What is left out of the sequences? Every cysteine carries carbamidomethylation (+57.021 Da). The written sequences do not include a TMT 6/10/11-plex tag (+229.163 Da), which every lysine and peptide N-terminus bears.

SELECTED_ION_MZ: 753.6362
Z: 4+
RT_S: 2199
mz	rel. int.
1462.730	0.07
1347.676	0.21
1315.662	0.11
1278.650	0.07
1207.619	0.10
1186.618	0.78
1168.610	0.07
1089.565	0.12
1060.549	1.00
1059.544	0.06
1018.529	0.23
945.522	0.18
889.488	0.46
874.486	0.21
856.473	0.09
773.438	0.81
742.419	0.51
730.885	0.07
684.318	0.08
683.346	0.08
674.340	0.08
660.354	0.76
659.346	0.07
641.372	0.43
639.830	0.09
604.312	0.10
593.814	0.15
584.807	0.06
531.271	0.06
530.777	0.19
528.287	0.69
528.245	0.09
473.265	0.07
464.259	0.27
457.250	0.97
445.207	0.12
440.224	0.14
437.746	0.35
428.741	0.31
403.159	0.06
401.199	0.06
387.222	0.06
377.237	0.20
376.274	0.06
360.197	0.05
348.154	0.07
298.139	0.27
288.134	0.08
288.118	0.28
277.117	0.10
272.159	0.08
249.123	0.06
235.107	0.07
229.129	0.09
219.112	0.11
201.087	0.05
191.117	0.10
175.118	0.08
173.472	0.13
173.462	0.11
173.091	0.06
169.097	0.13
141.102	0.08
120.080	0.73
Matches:
- FPGEITADFASLAFEPAEFTLAPGQR [0.99]
Molecular formula: C137[13C]4H208N31[15N]O41; Theoretical neutral mass: 3010.5279 Da; Precursor error: -4.1 ppm; From protein: Serine-type endopeptidase-like protein (CTHT_0039850, G0S8P3); Taxon: Chaetomium thermophilum; Precursor neutral mass: 3010.516 Da; Stretches of unproven order: P2-E4, S11-A13, G24-Q25
Annotated peaks: {"120.080": "imm F", "141.102": "PA-CO internal", "169.097": "PA internal", "173.091": "TA internal", "175.118": "y1+", "191.117": "FA-CO internal", "201.087": "AE internal", "219.112": "FA internal", "229.129": "y4++", "249.123": "FT internal", "272.159": "ASL internal", "277.117": "FE internal", "288.118": "TAD internal", "298.139": "EPA internal", "348.154": "AFE internal", "360.197": "y3+", "377.237": "b1+", "401.199": "GEIT internal", "440.224": "y4-NH3+", "445.207": "AFEP internal", "457.250": "y4+", "528.287": "y5+", "584.807": "y11-H2O++", "593.814": "y11++", "641.372": "y6+", "660.354": "b4+", "742.419": "y7+", "773.438": "b5+", "856.473": "b6-H2O+", "874.486": "b6+", "889.488": "y8+", "945.522": "b7+", "1018.529": "y9+", "1060.549": "b8+", "1089.565": "y10+", "1168.610": "y11-H2O+", "1186.618": "y11+", "1207.619": "b9+", "1278.650": "b10+", "1315.662": "y12+", "1347.676": "b11-H2O+", "1462.730": "y13+"}

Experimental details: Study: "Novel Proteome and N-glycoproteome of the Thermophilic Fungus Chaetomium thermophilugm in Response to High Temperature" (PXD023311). Source species: Thermochaetoides thermophila. Proteins were proteolysed with trypsin. Instrument: Q Exactive Plus; fragmentation: HCD.